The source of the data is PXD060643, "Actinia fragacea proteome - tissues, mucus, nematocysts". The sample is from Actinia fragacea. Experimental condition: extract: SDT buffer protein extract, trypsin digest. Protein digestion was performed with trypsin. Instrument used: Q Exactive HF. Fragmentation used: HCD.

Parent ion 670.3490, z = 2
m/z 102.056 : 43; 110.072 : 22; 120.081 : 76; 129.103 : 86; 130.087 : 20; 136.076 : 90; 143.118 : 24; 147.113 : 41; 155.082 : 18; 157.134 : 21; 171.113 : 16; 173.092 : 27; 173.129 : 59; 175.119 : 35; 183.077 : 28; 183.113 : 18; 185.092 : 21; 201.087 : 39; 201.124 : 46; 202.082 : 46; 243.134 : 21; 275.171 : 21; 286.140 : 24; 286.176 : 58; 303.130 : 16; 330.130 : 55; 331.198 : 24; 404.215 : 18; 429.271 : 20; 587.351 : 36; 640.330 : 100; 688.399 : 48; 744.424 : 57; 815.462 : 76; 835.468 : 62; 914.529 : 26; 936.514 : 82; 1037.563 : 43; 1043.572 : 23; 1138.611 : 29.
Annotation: 175.119 [y1]; 587.351 [y5]; 688.399 [y6]; 835.468 [y7]; 936.514 [y8]; 1037.563 [y9]; 1138.611 [y10]; 202.082 [b2]; 303.130 [b3]; 102.056 [immonium E]; 120.081 [immonium F]
Shortlist:
#1 SNTTTFTGLLER (confidence 99%)
Mods: none; Calculated mass: 1338.6779 Da; Precursor error: +4.1 ppm; Explained intensity: 32%; Backbone bonds with an ion: 7 of 11; Protein match: Hepatocyte growth factor-regulated tyrosine kinase substrate (LOC116299512, A0A6P8ID85); Protein positions: 5-16; Observed mass: 1338.683 Da; Specificity: one end was not made by the enzyme; Residues whose order the peaks leave open: S1-N2, G8-E11